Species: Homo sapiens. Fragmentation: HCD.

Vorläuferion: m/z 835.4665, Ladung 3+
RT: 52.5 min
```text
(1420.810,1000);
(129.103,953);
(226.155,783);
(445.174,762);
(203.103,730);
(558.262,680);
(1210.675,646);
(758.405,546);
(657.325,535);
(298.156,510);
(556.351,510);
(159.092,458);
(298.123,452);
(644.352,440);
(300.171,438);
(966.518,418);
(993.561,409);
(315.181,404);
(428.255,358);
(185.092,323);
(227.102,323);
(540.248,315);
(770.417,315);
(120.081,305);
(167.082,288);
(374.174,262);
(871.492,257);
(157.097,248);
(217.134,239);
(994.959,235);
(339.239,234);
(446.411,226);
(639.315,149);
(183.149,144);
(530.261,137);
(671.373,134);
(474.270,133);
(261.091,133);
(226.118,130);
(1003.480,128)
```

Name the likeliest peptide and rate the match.
PSMELVLWKPLPELLSDKPKPS
Assignment confidence: very high, 99%

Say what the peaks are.
y2 203.103; y4 428.255; y5 556.351; y6 671.373; y7 758.405; y8 871.492; y11 1210.675; y13 1420.810; b2 185.092; b4 445.174; b5 558.262; b6 657.325; b7 770.417; b2-H2O 167.082; b3-H2O 298.123; b5-H2O 540.248; b6-H2O 639.315; b17-NH3(2+) 966.518; a2 157.097; int KP 226.155; int PE 227.102; int ME 261.091; int LW 300.171; int WK 315.181; int KPL 339.239; int MEL 374.174; immonium W 159.092

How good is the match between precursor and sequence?
We calculate m/z 835.4659, so the error is +0.7 ppm.

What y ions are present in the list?
y2, y4, y5, y6, y7, y8, y11 and y13.